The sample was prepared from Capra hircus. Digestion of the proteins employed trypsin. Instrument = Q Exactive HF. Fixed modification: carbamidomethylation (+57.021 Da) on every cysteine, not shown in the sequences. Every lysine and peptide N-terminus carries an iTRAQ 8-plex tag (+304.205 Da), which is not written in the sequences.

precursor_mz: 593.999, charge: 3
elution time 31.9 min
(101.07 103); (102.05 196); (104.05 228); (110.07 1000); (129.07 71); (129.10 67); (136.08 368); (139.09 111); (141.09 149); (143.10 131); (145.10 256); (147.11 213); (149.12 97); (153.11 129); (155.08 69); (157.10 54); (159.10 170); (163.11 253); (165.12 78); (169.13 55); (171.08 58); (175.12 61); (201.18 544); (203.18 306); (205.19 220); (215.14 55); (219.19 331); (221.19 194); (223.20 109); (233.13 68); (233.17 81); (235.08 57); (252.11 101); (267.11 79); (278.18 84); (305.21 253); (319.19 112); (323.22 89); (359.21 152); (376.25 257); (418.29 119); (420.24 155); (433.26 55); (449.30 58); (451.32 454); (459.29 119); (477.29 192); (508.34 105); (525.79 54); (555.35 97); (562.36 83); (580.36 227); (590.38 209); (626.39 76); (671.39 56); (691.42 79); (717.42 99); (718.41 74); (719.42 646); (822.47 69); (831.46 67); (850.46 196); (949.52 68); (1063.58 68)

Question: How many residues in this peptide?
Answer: It has 10 residues.

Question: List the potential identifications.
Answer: ATLEMVNHEK 99%

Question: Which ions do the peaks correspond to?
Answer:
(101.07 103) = unassigned; (102.05 196) = imm(E); (104.05 228) = imm(M); (110.07 1000) = imm(H); (129.07 71) = unassigned; (129.10 67) = unassigned; (136.08 368) = unassigned; (139.09 111) = unassigned; (141.09 149) = unassigned; (143.10 131) = unassigned; (145.10 256) = unassigned; (147.11 213) = unassigned; (149.12 97) = unassigned; (153.11 129) = unassigned; (155.08 69) = unassigned; (157.10 54) = unassigned; (159.10 170) = unassigned; (163.11 253) = unassigned; (165.12 78) = unassigned; (169.13 55) = unassigned; (171.08 58) = unassigned; (175.12 61) = unassigned; (201.18 544) = unassigned; (203.18 306) = unassigned; (205.19 220) = unassigned; (215.14 55) = unassigned; (219.19 331) = unassigned; (221.19 194) = unassigned; (223.20 109) = unassigned; (233.13 68) = unassigned; (233.17 81) = unassigned; (235.08 57) = unassigned; (252.11 101) = unassigned; (267.11 79) = unassigned; (278.18 84) = unassigned; (305.21 253) = whole tag; (319.19 112) = unassigned; (323.22 89) = unassigned; (359.21 152) = y3(2+); (376.25 257) = b1; (418.29 119) = unassigned; (420.24 155) = unassigned; (433.26 55) = unassigned; (449.30 58) = a2; (451.32 454) = y1; (459.29 119) = b2-H2O; (477.29 192) = b2; (508.34 105) = unassigned; (525.79 54) = unassigned; (555.35 97) = unassigned; (562.36 83) = unassigned; (580.36 227) = y2; (590.38 209) = b3; (626.39 76) = unassigned; (671.39 56) = unassigned; (691.42 79) = a4; (717.42 99) = y3; (718.41 74) = unassigned; (719.42 646) = b4; (822.47 69) = a5; (831.46 67) = y4; (850.46 196) = b5; (949.52 68) = b6; (1063.58 68) = b7

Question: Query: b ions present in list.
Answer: b1, b2, b3, b4, b5, b6 and b7.

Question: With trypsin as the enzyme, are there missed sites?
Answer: Missed sites: 0.

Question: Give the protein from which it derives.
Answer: Neurofilament medium polypeptide (NEFM, A0A452FBM4), residues 159 to 168 (other genes whose proteins hold it: 2).